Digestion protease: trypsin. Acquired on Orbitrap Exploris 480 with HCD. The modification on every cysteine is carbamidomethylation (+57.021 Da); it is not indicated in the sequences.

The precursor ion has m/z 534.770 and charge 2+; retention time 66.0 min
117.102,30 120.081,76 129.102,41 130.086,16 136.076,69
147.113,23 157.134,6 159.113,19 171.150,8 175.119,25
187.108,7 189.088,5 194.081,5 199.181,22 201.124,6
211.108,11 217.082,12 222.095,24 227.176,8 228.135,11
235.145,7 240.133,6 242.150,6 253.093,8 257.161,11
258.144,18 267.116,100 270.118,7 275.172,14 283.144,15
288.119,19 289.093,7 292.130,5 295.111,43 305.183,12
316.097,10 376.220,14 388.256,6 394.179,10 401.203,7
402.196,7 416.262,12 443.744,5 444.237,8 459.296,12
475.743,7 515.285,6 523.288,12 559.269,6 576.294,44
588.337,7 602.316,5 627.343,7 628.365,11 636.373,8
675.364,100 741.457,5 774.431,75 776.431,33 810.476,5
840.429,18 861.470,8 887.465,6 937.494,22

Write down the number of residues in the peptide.
The peptide is 9 residues long.

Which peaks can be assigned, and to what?
175.12 y1, 416.26 y4, 576.29 y5, 675.36 y6, 774.43 y7, 937.49 y8, 295.11 b2, 394.18 b3, 559.27 y5-17, 267.12 a2, 242.15 GAI internal, 136.08 imm(Y)

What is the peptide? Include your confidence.
MYVVCGAIR (very high)
Another precursor seems to contribute: VQGM[+15.9949]LFAGTK (2+), giving 147.11 y1, 228.14 b2, 305.18 y3, 376.22 y4, 523.29 y5, 636.37 y6, 840.43 y8